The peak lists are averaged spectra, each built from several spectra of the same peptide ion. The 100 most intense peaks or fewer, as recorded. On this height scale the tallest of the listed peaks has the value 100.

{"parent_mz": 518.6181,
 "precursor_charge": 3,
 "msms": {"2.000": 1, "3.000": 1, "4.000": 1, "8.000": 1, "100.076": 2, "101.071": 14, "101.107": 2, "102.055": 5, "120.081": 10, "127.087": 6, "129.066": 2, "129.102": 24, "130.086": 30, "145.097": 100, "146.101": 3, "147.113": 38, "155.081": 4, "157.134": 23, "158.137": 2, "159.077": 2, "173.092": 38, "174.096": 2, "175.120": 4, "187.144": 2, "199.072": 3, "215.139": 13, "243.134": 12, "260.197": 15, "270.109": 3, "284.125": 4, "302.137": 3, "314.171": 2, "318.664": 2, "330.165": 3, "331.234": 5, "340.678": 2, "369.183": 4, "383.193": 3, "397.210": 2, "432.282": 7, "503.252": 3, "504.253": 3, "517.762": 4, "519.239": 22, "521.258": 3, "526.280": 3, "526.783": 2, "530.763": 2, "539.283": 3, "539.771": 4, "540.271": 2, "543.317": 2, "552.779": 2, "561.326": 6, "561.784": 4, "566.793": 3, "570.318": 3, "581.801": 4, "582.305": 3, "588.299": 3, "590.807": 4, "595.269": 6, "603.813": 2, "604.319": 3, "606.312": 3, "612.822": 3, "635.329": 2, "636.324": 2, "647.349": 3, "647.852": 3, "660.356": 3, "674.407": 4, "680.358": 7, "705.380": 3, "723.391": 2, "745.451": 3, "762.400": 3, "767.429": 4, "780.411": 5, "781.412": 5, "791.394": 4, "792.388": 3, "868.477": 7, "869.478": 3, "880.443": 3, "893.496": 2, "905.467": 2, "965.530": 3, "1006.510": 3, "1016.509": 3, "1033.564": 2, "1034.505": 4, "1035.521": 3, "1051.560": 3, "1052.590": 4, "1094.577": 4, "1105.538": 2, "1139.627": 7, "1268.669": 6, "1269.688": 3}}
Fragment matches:
- a(2), 145.097
- y(1), 147.113
- b(2), 173.092
- y(1)-17, 130.086
- y(1)-18, 129.102
- y(2), 260.197
- internal-LT, 215.139
- internal-LE, 243.134
- y(4), 432.282
- y(5), 561.326
- y(12), 1268.669
- b(6), 595.269
- imm(E), 102.055
- y(3), 331.234
- b(2)-18, 155.081
- b(8)-18, 791.394
- y(6), 674.407
- internal-ETA-18, 284.125
- a(2) 13C, 146.101
- y(12) 13C, 1269.688
- y(7), 745.451
- b(9), 880.443
- internal-ETA, 302.137
- b(8)-18 13C, 792.388
- y(5)-18, 543.317
- internal-SA, 159.077
- internal-ALE, 314.171
- b(2) 13C, 174.096
- internal-LT-28, 187.144
- imm(K), 101.107
Best hit: TAIESALTALETALK plus a sodium ion in place of a proton (+21.982 Da), site not determined
Conf.: almost certain
Protein: Chaperone protein DnaK (dnaK, P0A6Y8) | Organism: Escherichia coli

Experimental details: The sample is from Escherichia coli. Fragmentation method: HCD.